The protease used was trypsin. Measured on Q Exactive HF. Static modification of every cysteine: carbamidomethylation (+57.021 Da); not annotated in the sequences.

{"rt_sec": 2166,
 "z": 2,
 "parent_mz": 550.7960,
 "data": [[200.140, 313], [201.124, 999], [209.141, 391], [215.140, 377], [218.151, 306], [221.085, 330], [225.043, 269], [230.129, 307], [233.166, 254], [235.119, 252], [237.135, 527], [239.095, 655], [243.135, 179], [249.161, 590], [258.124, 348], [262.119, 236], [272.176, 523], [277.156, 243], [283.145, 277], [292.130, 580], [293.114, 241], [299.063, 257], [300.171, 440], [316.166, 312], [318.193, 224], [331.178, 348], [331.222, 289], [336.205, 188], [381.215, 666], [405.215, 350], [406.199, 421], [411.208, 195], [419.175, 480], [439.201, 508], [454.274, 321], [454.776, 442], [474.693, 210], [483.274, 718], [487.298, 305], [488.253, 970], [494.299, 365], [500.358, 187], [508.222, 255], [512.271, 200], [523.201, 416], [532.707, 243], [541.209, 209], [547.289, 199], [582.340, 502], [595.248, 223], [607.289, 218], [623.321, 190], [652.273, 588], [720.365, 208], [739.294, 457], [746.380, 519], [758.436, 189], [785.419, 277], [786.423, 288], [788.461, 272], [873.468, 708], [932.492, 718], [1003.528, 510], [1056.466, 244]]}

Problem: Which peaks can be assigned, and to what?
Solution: 200.140 is y(2)-18; 201.124 is y(2)-17; 218.151 is y(2); 316.166 is b(3); 381.215 is y(3); 494.299 is y(4); 607.289 is b(5); 720.365 is b(6); 785.419 is y(6); 932.492 is y(7); 1003.528 is y(8)

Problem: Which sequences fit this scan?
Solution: {"PAFYQLYAK": 0.99}